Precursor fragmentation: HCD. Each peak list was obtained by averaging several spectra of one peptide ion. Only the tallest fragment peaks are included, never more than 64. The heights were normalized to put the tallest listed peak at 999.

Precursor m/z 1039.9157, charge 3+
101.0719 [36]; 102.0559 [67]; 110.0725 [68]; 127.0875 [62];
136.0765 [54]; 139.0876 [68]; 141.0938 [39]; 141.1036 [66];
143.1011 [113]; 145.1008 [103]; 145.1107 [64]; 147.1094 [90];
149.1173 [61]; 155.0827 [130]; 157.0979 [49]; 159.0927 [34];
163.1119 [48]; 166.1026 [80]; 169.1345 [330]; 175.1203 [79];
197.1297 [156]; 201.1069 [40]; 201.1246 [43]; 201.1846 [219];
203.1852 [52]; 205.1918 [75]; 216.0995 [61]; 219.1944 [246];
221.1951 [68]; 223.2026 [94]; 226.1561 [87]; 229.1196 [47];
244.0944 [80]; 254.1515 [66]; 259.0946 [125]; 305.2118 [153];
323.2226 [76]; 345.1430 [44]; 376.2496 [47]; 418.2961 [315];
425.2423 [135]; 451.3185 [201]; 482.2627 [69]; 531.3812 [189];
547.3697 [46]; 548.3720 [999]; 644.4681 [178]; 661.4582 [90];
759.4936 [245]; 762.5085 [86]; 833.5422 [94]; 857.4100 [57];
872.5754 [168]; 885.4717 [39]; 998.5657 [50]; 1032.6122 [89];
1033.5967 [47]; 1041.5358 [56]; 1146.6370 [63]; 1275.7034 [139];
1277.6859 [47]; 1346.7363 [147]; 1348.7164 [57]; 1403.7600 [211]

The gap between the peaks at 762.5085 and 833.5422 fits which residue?
For a gap of 71.0337, the match is alanine (A), with residue mass 71.0371.

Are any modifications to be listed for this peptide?
Affirmative: an iTRAQ 8-plex tag on the N-terminus, carbamidomethylation on C6 and an iTRAQ 8-plex tag on K24.

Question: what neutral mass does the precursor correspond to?
Taking the proton mass 1.00728 off the m/z and then multiplying by 3 gives 3116.725 Da.

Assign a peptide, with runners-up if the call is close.
(itraq8)-LLIDIC(cam)GGEAGPVIDITNEATLPK(itraq8) - 99%

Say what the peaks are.
- 102.0559: immonium E
- 127.0875: int. GP-CO
- 155.0827: int. GP
- 169.1345: int. PV-CO
- 197.1297: int. PV
- 201.1246: int. ID-CO
- 216.0995: int. TN
- 229.1196: int. ID
- 244.0944: int. NE
- 254.1515: int. GPV
- 305.2118: cleaved tag
- 345.1430: int. TNE
- 418.2961: b1
- 425.2423: int. PVID
- 451.3185: y1
- 531.3812: b2
- 548.3720: y2
- 644.4681: b3
- 661.4582: y3
- 759.4936: b4
- 762.5085: y4
- 833.5422: y5
- 872.5754: b5
- 1032.6122: b6
- 1146.6370: b8
- 1275.7034: b9
- 1346.7363: b10
- 1403.7600: b11

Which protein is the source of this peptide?
Phenylalanine--tRNA ligase beta subunit (pheT, P07395), residues 379 to 402.

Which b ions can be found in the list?
b1, b2, b3, b4, b5, b6, b8, b9, b10 and b11.

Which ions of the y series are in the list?
y1, y2, y3, y4 and y5.